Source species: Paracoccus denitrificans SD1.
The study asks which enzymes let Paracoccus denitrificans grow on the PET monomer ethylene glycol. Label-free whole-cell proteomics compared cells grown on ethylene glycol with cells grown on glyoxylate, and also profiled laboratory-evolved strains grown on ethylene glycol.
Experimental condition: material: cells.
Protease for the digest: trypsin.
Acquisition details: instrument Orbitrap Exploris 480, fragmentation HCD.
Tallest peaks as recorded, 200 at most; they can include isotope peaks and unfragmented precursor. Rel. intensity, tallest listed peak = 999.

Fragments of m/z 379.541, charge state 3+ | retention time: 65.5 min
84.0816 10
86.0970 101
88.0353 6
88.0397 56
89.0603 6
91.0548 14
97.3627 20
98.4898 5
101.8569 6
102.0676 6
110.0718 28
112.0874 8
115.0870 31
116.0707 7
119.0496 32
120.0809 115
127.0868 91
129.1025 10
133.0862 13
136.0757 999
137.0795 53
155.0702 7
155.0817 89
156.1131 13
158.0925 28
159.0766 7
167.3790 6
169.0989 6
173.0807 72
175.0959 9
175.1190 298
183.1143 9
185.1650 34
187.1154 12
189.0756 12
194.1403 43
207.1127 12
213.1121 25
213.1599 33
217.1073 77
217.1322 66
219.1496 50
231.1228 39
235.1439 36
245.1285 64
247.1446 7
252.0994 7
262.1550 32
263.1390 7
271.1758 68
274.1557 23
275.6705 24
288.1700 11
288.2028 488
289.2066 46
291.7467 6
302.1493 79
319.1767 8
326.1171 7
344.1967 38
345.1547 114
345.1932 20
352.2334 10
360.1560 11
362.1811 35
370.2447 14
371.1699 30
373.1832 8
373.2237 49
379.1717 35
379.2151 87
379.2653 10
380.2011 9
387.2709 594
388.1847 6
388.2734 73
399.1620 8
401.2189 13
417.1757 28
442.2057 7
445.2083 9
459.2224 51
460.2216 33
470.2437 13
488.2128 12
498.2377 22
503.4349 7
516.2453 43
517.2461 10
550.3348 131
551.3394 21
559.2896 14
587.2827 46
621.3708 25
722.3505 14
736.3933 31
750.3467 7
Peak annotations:
m/z 175.1190: y1
m/z 288.2028: y2
m/z 387.2709: y3
m/z 194.1403: y3²⁺
m/z 550.3348: y4
m/z 275.6705: y4²⁺
m/z 621.3708: y5
m/z 736.3933: y6
m/z 155.0817: b2
m/z 302.1493: b3
m/z 401.2189: b4
m/z 516.2453: b5
m/z 587.2827: b6
m/z 750.3467: b7
m/z 158.0925: y1-NH3
m/z 271.1758: y2-NH3
m/z 370.2447: y3-NH3
m/z 498.2377: b5-H2O
m/z 127.0868: a2
m/z 274.1557: a3
m/z 373.2237: a4
m/z 559.2896: a6
m/z 722.3505: a7
m/z 185.1650: int. VL-CO
m/z 213.1599: int. VL
m/z 217.1322: int. PF-CO
m/z 219.1496: int. FV-CO
m/z 235.1439: int. YV-CO
m/z 245.1285: int. PF
m/z 247.1446: int. FV
m/z 263.1390: int. YV
m/z 344.1967: int. PFV
m/z 459.2224: int. PFVD
m/z 86.0970: L/I immonium
m/z 88.0397: D immonium
m/z 112.0874: R-NH3 immonium
m/z 120.0809: F immonium
m/z 136.0757: Y immonium
m/z 137.0795: Y immonium isotope
m/z 289.2066: y2 isotope
m/z 388.2734: y3 isotope
m/z 460.2216: int. PFVD isotope
m/z 517.2461: b5 isotope
m/z 551.3394: y4 isotope
Rank 1: GPFVDAYVLR - secure, 99%
Elemental formula: C54H81N13O14
Source protein: Small ribosomal subunit protein uS19 (rpsS, A1B031)
Location: 8-17
Organism: Paracoccus denitrificans